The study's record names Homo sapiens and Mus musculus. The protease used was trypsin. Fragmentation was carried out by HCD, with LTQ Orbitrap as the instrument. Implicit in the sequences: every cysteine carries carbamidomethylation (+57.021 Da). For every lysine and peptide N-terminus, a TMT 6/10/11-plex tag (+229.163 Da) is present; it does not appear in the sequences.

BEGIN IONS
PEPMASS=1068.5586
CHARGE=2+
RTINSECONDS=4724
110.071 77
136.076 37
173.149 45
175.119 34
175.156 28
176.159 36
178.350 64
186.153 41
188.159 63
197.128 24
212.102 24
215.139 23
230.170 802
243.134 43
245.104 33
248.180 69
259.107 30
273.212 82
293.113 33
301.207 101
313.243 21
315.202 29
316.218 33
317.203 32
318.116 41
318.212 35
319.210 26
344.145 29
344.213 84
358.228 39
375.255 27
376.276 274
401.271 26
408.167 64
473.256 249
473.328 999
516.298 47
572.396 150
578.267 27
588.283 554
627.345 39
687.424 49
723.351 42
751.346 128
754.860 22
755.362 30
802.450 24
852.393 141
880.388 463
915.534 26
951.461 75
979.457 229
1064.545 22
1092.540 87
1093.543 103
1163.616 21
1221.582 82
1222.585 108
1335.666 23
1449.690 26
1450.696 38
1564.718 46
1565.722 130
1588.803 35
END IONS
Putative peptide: AGDDYEVLELDDVPK
Match confidence: high
PTMs: only the fixed ones; Theoretical neutral mass: 2135.1040 Da; Precursor mass error: -0.6 ppm; Cleavages seen: 14 of 14; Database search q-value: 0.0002; Precursor neutral mass: 2135.103 Da
Explained peaks: 136.076: Imm-Y, 197.128: internal VP, 215.139: internal LE-CO, 230.170: whole tag, 243.134: internal LE, 273.212: a1, 293.113: internal YE, 301.207: b1, 344.145: internal LDD, 358.228: b2, 376.276: y1, 473.256: b3, 473.328: y2, 572.396: y3, 588.283: b4, 687.424: y4, 723.351: a5, 751.346: b5, 802.450: y5, 852.393: a6, 880.388: b6, 915.534: y6, 951.461: a7, 979.457: b7, 1064.545: a8, 1092.540: b8, 1093.543: b8 isotope, 1221.582: b9, 1222.585: b9 isotope, 1449.690: b11, 1450.696: b11 isotope, 1564.718: b12